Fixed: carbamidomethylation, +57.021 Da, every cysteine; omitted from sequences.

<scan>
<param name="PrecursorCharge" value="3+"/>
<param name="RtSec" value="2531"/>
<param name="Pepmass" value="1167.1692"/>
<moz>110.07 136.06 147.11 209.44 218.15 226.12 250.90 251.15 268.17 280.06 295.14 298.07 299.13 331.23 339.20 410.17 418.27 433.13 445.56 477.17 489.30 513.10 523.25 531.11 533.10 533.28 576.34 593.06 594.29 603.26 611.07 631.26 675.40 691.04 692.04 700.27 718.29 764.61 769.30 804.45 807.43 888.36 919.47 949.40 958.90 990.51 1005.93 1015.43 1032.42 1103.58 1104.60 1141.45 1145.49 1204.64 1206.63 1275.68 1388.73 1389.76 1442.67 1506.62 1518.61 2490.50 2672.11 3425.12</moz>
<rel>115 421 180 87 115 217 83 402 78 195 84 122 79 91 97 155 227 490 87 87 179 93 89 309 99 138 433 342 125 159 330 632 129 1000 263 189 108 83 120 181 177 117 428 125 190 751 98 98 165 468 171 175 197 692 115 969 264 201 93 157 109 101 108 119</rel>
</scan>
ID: HLS(+79.97)NVSSTGS(+79.97)IDM(+15.99)VDS(+79.97)PQLATLADEVSASLAK
Chance of being right: 0.35
Runners-up: HLS(+79.97)NVSST(+79.97)GSIDM(+15.99)VDS(+79.97)PQLATLADEVSASLAK (0.35); HLS(+79.97)NVSS(+79.97)TGSIDM(+15.99)VDS(+79.97)PQLATLADEVSASLAK (0.25); HLS(+79.97)NVS(+79.97)STGSIDM(+15.99)VDS(+79.97)PQLATLADEVSASLAK (0.05)
The fragments leave the site open.
From protein: Microtubule-associated protein tau (MAPT, P10636) | Residues: 724-755 | Measured neutral mass: 3498.486 Da
Annotated peaks (top candidate): 147.11 y1, 218.15 y2, 331.23 y3, 418.27 y4, 489.30 y5, 576.34 y6, 675.40 y7, 804.45 y8, 919.47 y9, 990.51 y10, 1103.58 y11, 1204.64 y12, 1275.68 y13, 807.43 y16++, 251.15 b2, 631.26 b5, 718.29 b6, 533.28 b5-H3PO4, 700.27 b6-H2O, 888.36 b8-H2O, 1032.42 b10-H3PO4, 1145.49 b11-H3PO4, 1506.62 b14-H3PO4, 226.12 int(PQ), 477.17 int(DM(+15.99)VD), 110.07 immonium H

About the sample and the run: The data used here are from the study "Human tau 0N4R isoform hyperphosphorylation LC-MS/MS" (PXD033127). Taxonomy: Homo sapiens. Experimental condition: material: recombinant tau 0N4R protein; genotype: wild type tau; treatment: PKA then SAPK4 phosphorylation. Proteolysis: trypsin. These spectra were measured on Q Exactive.